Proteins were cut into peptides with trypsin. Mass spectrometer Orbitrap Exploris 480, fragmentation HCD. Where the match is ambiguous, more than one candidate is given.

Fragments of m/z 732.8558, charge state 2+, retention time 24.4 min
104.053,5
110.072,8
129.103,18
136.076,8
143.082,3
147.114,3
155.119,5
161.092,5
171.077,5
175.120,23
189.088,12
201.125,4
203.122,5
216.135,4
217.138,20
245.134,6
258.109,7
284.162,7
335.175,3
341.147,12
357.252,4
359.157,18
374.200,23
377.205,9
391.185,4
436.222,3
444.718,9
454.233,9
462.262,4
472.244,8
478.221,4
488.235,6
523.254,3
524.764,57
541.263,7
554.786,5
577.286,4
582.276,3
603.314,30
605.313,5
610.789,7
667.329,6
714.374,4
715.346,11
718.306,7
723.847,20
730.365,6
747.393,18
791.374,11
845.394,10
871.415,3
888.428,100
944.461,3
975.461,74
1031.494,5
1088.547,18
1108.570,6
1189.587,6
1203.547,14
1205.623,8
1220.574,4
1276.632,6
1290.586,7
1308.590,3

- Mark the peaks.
    104.053 immonium M
  161.092 a2+
  171.077 b2-H2O+
  175.120 y1+
  189.088 b2+
  201.125 int. LS
  258.109 b3-H2O+
  359.157 b4-H2O+
  444.718 y8++
  472.244 b5-H2O+
  488.235 y9++
  577.286 b6+
  605.313 y5+
  723.847 p-H2O++
  791.374 y7+
  888.428 y8+
  975.461 y9+
  1088.547 y10+
  1189.587 y11+
  1276.632 y12+
  1290.586 b13+

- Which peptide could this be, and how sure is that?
  - STSTLSPGEIDAMR (confidence 99%)

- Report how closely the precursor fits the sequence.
  The computed m/z is 732.8536; the error is therefore +3.0 ppm.

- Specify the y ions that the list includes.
  y1, y5, y7, y8, y9, y10, y11 and y12.

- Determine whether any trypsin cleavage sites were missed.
  No.